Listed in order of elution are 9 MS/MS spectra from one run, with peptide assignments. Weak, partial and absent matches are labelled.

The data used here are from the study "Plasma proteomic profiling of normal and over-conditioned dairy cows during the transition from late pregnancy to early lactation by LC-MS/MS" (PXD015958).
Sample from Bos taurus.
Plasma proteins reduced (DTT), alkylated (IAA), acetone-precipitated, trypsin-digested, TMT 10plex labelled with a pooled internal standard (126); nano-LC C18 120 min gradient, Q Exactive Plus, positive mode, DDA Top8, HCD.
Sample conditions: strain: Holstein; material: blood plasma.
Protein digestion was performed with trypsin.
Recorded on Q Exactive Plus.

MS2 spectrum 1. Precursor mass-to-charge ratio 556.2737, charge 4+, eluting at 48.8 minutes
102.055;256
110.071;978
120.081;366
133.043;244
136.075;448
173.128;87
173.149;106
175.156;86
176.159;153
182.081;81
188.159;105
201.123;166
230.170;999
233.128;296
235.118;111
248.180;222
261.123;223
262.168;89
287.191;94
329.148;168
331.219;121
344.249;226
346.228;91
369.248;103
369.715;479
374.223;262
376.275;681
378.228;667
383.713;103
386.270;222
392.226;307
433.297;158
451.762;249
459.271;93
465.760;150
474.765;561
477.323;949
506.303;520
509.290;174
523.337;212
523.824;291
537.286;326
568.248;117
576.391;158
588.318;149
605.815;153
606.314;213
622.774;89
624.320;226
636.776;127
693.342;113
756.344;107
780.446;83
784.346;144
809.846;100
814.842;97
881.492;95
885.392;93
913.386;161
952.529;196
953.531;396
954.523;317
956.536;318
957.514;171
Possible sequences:
1. (+229.16)-GSYSC(+57.02)EVTHEGSTVTK(+229.16) with a sodium ion in place of a proton (+21.982 Da); the site is not settled 0.90
Neutral mass: 2221.066 Da
Fragment assignments:
* 102.055 = immonium E
* 110.071 = immonium H
* 133.043 = immonium C(cam)
* 136.075 = immonium Y
* 230.170 = whole tag
* 287.191 = b1
* 346.228 = a2
* 374.223 = b2
* 376.275 = y1
* 477.323 = y2
* 509.290 = a3
* 537.286 = b3
* 576.391 = y3
* 605.815 = y9^2
* 606.314 = b4-H2O
* 624.320 = b4
* 784.346 = b5
* 814.842 = b13-H2O^2
* 885.392 = a6
* 913.386 = b6

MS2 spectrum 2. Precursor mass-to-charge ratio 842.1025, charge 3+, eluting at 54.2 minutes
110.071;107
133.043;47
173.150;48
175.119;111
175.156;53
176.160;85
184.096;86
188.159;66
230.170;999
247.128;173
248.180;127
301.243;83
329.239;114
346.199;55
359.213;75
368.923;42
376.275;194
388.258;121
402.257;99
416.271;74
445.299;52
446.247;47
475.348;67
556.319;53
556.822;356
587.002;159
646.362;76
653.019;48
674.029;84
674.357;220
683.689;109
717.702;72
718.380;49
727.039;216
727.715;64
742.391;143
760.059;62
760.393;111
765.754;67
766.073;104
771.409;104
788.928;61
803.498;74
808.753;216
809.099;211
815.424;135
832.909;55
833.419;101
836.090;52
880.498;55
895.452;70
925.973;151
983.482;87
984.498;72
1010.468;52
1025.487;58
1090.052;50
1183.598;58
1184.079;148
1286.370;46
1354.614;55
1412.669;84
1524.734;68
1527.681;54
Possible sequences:
1. (+229.16)-ESK(+100.02)PPDSSK(+229.16)DEC(+57.02)MVK(+229.16) 0.90
Molecular formula: C98[13C]12H181N22[15N]3O37S2
Explained intensity: 35%
Cleavages seen: 9 of 14
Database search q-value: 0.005
From protein: Serotransferrin (TF, Q29443)
Residues: 351-365
Protein's organism: Bos taurus
Neutral mass: 2523.286 Da
Order not shown by the fragments: P5-D6, S7-K9, E11-M13
Fragment assignments:
* 133.043 = immonium C(cam)
* 230.170 = whole tag
* 359.213 = b1
* 376.275 = y1
* 446.247 = b2
* 475.348 = y2
* 646.362 = a3
* 674.357 = b3
* 771.409 = b4
* 815.424 = b10^2
* 836.090 = parent-H2O^3
* 895.452 = y5
* 925.973 = y12^2
* 983.482 = b6
* 1010.468 = y6
* 1025.487 = b13^2

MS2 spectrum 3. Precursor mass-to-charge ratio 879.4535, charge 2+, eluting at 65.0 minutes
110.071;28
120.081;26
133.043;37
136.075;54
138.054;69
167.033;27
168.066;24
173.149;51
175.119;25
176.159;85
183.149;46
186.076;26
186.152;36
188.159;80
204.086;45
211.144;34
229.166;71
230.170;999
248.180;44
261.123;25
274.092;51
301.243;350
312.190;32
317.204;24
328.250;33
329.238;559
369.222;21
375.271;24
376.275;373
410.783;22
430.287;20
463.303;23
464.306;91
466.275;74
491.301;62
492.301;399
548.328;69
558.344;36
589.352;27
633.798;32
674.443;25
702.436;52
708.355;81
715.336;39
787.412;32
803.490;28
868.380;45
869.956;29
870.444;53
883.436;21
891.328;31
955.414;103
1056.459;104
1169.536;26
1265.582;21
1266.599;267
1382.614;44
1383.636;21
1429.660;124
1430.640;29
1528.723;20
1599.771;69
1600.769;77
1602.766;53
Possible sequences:
1. (+229.16)-VYPLSSC(+71.04)C(+57.02)GDK(+229.16) 0.70
Neutral mass: 1756.892 Da
Fragment assignments:
* 133.043 = immonium C(cam)
* 136.075 = immonium Y
* 183.149 = internal-PL-CO
* 211.144 = internal-PL
* 230.170 = whole tag
* 261.123 = internal-YP
* 301.243 = a1
* 329.238 = b1
* 376.275 = y1
* 464.306 = a2
* 491.301 = y2
* 492.301 = b2
* 548.328 = y3
* 589.352 = b3
* 633.798 = y9^2
* 674.443 = a4
* 702.436 = b4
* 708.355 = y4
* 715.336 = y10^2
* 870.444 = parent-H2O^2
* 1056.459 = y7
* 1169.536 = y8
* 1266.599 = y9
* 1382.614 = b10
* 1429.660 = y10

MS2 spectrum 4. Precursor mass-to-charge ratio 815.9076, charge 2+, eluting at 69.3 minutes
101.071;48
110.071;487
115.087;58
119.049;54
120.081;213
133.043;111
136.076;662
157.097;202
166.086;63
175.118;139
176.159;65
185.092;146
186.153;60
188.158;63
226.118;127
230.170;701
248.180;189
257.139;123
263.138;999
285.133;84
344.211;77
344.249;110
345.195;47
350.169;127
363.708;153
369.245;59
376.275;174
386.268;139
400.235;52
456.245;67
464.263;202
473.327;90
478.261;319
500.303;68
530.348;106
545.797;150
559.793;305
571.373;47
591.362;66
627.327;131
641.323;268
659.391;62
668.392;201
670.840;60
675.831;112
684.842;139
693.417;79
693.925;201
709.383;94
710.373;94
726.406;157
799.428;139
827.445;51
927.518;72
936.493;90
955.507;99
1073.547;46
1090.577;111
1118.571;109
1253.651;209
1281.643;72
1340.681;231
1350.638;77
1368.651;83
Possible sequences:
1. (+229.16)-RPQDTQYYSPF 0.99
Molecular formula: C72[13C]4H108N17[15N]O22
Explained intensity: 60%
Cleavages seen: 8 of 10
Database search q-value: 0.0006
From protein: Clusterin (CLU, P17697)
Residues: 193-203
Protein's organism: Bos taurus
Neutral mass: 1629.801 Da
Order not shown by the fragments: P2-D4
Fragment assignments:
* 101.071 = immonium Q
* 120.081 = immonium F
* 136.076 = immonium Y
* 157.097 = internal-SP-CO
* 166.086 = y1
* 185.092 = internal-SP
* 226.118 = internal-PQ
* 230.170 = whole tag
* 263.138 = y2
* 350.169 = y3
* 386.268 = b1
* 478.261 = b6^2
* 559.793 = b7^2
* 641.323 = b8^2
* 675.831 = b9-H2O^2
* 684.842 = b9^2
* 709.383 = b4-NH3
* 726.406 = b4
* 827.445 = b5
* 927.518 = a6
* 955.507 = b6
* 1090.577 = a7
* 1118.571 = b7
* 1253.651 = a8
* 1281.643 = b8
* 1340.681 = a9
* 1350.638 = b9-H2O
* 1368.651 = b9

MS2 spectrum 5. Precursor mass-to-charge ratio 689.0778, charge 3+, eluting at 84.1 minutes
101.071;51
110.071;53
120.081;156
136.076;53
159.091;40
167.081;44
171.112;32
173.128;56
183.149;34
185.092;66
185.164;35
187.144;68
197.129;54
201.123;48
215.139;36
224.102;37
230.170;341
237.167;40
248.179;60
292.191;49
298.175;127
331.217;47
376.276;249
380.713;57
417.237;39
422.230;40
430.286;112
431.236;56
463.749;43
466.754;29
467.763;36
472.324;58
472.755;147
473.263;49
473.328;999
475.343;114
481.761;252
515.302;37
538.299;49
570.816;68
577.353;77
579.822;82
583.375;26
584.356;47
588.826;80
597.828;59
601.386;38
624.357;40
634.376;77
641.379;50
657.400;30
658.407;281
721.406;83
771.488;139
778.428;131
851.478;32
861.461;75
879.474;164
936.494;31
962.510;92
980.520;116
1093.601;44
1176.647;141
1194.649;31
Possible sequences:
1. (+229.16)-LFSGSNTLHLVSTTK(+229.16) picked at isotope +2 0.30
Neutral mass: 2064.212 Da (M+2 peak)
Fragment assignments:
* 110.071 = immonium H
* 120.081 = immonium F
* 230.170 = whole tag
* 376.276 = y1
* 577.353 = b3
* 634.376 = b4
* 721.406 = b5
* 778.428 = y13-H2O^2
* 936.494 = b7

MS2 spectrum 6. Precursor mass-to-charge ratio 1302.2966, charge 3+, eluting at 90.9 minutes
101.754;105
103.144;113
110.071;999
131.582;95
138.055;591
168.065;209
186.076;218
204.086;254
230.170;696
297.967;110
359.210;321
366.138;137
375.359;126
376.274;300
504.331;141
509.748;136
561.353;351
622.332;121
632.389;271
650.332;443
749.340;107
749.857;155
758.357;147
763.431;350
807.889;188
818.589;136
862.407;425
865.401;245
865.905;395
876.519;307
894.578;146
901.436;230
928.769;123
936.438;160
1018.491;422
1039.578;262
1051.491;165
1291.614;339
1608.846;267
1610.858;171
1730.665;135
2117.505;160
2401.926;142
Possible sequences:
1. (+229.16)-EFGSPDGVC(+57.02)LHSVDAAFTC(+57.02)P(+15.99)GSSQLYIMAGQK(+229.16) picked at isotope +1 0.99
Molecular formula: C164[13C]8H265N41[15N]2O54S3
Explained intensity: 65%
Cleavages seen: 16 of 31
From protein: Hemopexin (HPX, Q3SZV7)
Residues: 341-372
Protein's organism: Bos taurus
Neutral mass: 3903.868 Da (M+1 peak)
Order not shown by the fragments: F2-S4, P5-D6, G7-V8, C9-L10, H11-S12, F17-L25
Fragment assignments:
* 110.071 = immonium H
* 230.170 = whole tag
* 359.210 = b1
* 376.274 = y1
* 504.331 = y2
* 561.353 = y3
* 622.332 = a4
* 632.389 = y4
* 650.332 = b4
* 758.357 = b12^2
* 763.431 = y5
* 807.889 = b13^2
* 862.407 = b6
* 865.401 = b14^2
* 865.905 = b14^2 13C
* 876.519 = y6
* 936.438 = b16^2
* 1018.491 = b8
* 1039.578 = y7
* 1051.491 = b18-H2O^2
* 1291.614 = b10

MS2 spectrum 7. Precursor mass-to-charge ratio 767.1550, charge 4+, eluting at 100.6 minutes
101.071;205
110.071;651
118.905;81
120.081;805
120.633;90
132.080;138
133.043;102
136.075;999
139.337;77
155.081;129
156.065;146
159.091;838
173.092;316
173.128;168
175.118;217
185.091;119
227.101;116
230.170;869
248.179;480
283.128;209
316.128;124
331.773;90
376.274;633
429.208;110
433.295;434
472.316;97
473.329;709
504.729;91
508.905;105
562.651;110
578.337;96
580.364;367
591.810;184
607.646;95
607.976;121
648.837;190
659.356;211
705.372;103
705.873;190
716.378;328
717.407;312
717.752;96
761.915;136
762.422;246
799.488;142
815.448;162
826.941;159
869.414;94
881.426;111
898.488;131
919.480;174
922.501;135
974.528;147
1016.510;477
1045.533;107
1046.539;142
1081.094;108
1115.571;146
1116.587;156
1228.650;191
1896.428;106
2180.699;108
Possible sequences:
1. (+229.16)-TVGGK(+100.02)EDVIWELLNHAQEHFGK(+229.16) 0.90
Molecular formula: C133[13C]8H215N33[15N]2O41
Explained intensity: 48%
Cleavages seen: 11 of 21
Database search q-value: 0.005
From protein: Serotransferrin (TF, Q29443)
Residues: 278-299
Protein's organism: Bos taurus
Neutral mass: 3064.591 Da
Order not shown by the fragments: T1-D7, W10-E11, H15-A16, Q17-H19
Fragment assignments:
* 101.071 = immonium Q
* 110.071 = immonium H
* 120.081 = immonium F
* 159.091 = immonium W
* 230.170 = whole tag
* 376.274 = y1
* 429.208 = internal-IWE
* 433.295 = y2
* 580.364 = y3
* 591.810 = y8^2
* 648.837 = y9^2
* 705.372 = y10^2
* 761.915 = y11^2
* 762.422 = y11^2 13C
* 919.480 = y13^2
* 974.528 = y6
* 1016.510 = b7
* 1046.539 = b16^2
* 1115.571 = b8
* 1228.650 = b9

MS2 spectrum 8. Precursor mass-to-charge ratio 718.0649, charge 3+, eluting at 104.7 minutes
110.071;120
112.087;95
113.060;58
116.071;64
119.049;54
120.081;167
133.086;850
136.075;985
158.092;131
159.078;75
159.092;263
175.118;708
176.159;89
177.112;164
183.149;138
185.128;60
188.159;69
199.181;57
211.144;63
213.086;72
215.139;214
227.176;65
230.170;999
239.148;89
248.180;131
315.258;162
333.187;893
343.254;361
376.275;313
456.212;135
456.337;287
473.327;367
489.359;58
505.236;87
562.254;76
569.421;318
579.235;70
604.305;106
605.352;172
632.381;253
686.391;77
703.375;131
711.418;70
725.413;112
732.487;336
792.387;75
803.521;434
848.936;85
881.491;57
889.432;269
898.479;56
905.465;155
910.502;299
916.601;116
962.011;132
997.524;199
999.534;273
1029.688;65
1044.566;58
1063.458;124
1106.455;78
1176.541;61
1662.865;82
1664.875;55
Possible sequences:
1. (+229.16)-LLIYAILPDGEVVGDSAR plus a sodium ion in place of a proton (+21.982 Da), site not determined 0.90
From protein: Alpha-2-macroglobulin (A2M, Q7SIH1)
Residues: 540-557
Protein's organism: Bos taurus
Neutral mass: 2151.173 Da
Fragment assignments:
* 112.087 = immonium R-NH3
* 136.075 = immonium Y
* 158.092 = y1-NH3
* 159.078 = internal-SA
* 175.118 = y1
* 183.149 = internal-LP-CO
* 185.128 = internal-AI
* 199.181 = internal-LI-CO
* 211.144 = internal-LP
* 227.176 = internal-LI
* 230.170 = whole tag
* 315.258 = a1
* 333.187 = y3
* 343.254 = b1
* 456.337 = b2
* 505.236 = y5
* 562.254 = y11^2
* 569.421 = b3
* 604.305 = y6
* 703.375 = y7
* 732.487 = b4
* 792.387 = y15^2
* 803.521 = b5
* 848.936 = y16^2
* 889.432 = y9
* 905.465 = y17^2
* 916.601 = b6
* 1029.688 = b7

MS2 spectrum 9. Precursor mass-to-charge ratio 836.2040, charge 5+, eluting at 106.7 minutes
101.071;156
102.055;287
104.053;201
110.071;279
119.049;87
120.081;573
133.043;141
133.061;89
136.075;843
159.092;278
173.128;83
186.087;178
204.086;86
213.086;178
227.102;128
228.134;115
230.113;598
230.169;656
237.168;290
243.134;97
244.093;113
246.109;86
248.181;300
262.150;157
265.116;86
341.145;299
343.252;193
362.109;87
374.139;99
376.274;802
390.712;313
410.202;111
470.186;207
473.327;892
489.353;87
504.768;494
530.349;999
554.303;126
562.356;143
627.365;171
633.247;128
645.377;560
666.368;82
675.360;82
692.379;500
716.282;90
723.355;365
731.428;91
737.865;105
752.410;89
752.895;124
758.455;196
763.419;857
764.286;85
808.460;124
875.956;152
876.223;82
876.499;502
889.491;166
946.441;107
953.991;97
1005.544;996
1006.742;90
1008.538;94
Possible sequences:
1. (+229.16)-IFSDALEPDQEYTYGQVVQFEC(+57.02)NSGYM(+15.99)LDGPK(+229.16) picked at isotope +2 0.60
2. (+229.16)-IFSDALEP(+15.99)DQEYTYGQVVQFEC(+57.02)NSGYMLDGPK(+229.16) picked at isotope +2 0.25
Localization is not certain.
From protein: Complement factor H (CFH, Q28085)
Residues: 157-188
Protein's organism: Bos taurus
Neutral mass: 4175.984 Da (M+2 peak)
Fragment assignments, taking the likeliest candidate:
* 101.071 = immonium Q
* 102.055 = immonium E
* 104.053 = immonium M
* 120.081 = immonium F
* 133.043 = immonium C(cam)
* 136.075 = immonium Y
* 186.087 = internal-GQ
* 213.086 = internal-PD
* 227.102 = internal-EP
* 228.134 = internal-QV
* 230.169 = whole tag
* 237.168 = y2^2
* 243.134 = internal-LE
* 244.093 = internal-DQ
* 265.116 = internal-YT
* 341.145 = internal-PDQ
* 343.252 = b1
* 376.274 = y1
* 470.186 = internal-EPDQ
* 473.327 = y2
* 530.349 = y3
* 627.365 = y4-H2O
* 633.247 = internal-PDQEY
* 645.377 = y4
* 692.379 = b4
* 758.455 = y5
* 763.419 = b5
* 876.499 = b6
* 1005.544 = b7